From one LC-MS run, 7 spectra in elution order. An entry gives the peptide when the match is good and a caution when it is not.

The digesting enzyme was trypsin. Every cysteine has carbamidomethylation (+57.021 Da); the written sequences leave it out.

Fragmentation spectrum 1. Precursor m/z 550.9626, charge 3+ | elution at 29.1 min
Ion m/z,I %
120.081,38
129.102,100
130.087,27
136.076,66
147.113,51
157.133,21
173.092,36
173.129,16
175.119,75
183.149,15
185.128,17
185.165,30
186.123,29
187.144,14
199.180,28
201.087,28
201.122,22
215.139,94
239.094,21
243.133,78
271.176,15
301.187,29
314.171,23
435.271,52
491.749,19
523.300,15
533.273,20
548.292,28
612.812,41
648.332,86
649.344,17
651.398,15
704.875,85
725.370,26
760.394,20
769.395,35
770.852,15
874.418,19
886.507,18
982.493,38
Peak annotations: -
Best match: no peptide assigned

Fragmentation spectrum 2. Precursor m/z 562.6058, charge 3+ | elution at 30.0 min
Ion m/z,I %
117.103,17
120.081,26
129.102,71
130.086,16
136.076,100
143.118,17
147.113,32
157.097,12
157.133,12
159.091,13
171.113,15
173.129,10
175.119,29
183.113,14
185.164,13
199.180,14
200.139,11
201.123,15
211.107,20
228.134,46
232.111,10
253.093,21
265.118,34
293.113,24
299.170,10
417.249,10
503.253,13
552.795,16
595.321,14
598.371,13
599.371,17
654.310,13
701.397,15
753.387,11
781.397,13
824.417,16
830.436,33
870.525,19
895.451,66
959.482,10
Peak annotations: y1 = 175.12, y4 = 595.32, y5 = 781.40, Y immonium = 136.08, W immonium = 159.09
Best match: KGEEVTEMWYEKR via the M+1 peak (prob. 75%); else something unlisted (prob. 25%)

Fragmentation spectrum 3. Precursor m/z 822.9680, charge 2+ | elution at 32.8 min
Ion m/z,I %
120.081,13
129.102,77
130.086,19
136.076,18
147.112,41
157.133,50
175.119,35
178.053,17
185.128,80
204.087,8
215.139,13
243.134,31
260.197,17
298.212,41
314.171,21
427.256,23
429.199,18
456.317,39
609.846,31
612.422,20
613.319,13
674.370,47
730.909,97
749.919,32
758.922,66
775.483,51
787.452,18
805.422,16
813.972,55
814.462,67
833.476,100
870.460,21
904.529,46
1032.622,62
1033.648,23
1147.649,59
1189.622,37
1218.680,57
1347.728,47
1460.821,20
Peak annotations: -
Best match: unassigned

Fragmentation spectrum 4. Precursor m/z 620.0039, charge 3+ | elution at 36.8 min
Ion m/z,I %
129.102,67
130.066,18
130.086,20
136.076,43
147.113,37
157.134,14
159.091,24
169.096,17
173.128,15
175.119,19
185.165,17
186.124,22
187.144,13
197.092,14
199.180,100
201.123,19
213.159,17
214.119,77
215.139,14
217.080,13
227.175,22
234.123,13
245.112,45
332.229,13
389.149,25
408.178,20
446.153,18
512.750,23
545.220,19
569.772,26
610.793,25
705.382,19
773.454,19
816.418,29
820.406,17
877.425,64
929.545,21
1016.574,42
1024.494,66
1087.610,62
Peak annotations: y1 = 147.11, y3 = 332.23, y7 = 773.45, y9 = 929.55, y10 = 1016.57, y11 = 1087.61, y16(2+) = 816.42, b2 = 227.18, y1-H2O = 129.10, y1-NH3 = 130.09, a2 = 199.18, N(+0.98)TDN internal = 446.15
Best match: LIN(+0.98)TDNVASGVNVEVGKK (prob. 45%); else LINTDN(+0.98)VASGVNVEVGKK (prob. 40%); else something unlisted (prob. 15%)

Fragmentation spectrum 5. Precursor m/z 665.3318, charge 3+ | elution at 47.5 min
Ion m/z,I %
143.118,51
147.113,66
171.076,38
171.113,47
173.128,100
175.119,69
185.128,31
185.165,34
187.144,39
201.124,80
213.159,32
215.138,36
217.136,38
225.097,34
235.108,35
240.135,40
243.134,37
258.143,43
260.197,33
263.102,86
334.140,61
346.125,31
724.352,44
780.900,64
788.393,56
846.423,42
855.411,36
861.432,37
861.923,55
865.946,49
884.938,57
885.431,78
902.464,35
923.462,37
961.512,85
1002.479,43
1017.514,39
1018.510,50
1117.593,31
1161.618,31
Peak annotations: y1 = 147.11, y12(2+) = 724.35, y13(2+) = 780.90, y15(2+) = 865.95, y16(2+) = 923.46, b2 = 263.10, b3 = 334.14, a2 = 235.11
Best match: FDAVIEFSHLDKEDLSK via the M+1 peak (prob. 75%); else something unlisted (prob. 25%)

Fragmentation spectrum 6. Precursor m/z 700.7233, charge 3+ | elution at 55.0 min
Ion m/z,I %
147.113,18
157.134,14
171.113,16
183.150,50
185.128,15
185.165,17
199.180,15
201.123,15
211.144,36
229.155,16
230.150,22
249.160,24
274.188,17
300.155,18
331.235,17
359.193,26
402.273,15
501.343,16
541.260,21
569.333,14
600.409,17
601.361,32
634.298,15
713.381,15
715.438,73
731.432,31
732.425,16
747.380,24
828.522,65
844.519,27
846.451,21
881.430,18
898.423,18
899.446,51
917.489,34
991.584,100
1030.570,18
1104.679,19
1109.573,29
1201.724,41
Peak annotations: y1 = 147.11, y3 = 331.24, y4 = 402.27, y5 = 501.34, y6 = 600.41, y7 = 715.44, y8 = 828.52, y9 = 991.58, y10 = 1104.68, y11 = 1201.72, y11(2+) = 601.36, b2 = 230.15, b3 = 359.19, b7 = 713.38, b9 = 899.45, b11 = 1109.57, b9-H2O = 881.43, AL-CO internal = 157.13, LG internal = 171.11, PL-CO internal = 183.15, AL internal = 185.13, PL internal = 211.14, LGE internal = 300.16, P(+15.99)GALGE internal = 541.26
Best match: TKEP(+15.99)GALGEPLYLDVVAALK (prob. 70%); else something unlisted (prob. 30%)

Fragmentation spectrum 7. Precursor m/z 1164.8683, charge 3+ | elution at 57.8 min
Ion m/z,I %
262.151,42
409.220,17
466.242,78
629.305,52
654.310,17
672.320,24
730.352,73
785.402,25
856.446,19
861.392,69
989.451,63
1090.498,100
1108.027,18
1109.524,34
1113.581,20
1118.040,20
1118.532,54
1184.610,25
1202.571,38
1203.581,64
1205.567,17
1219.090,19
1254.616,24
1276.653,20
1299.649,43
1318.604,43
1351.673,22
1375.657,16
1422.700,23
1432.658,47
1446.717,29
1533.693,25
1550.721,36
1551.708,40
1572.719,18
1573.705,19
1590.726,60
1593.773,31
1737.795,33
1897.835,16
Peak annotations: y2 = 262.15, y3 = 409.22, y4 = 466.24, y5 = 629.31, y6 = 730.35, y7 = 861.39, y8 = 989.45, y9 = 1090.50, y10 = 1203.58, y11 = 1318.60, y12 = 1432.66, y13 = 1533.69, y14 = 1590.73, y15 = 1737.80, y16 = 1897.84, b7 = 672.32, b8 = 785.40, b9 = 856.45, b11 = 1113.58, b12 = 1184.61, b13 = 1299.65, b14 = 1446.72, b15 = 1593.77, y14-H2O = 1572.72, y14-NH3 = 1573.71, b7-H2O = 654.31
Best match: AALTADEIAKEADFFCFGTNDLTQMTYGFSR via the M+2 peak (prob. 99%)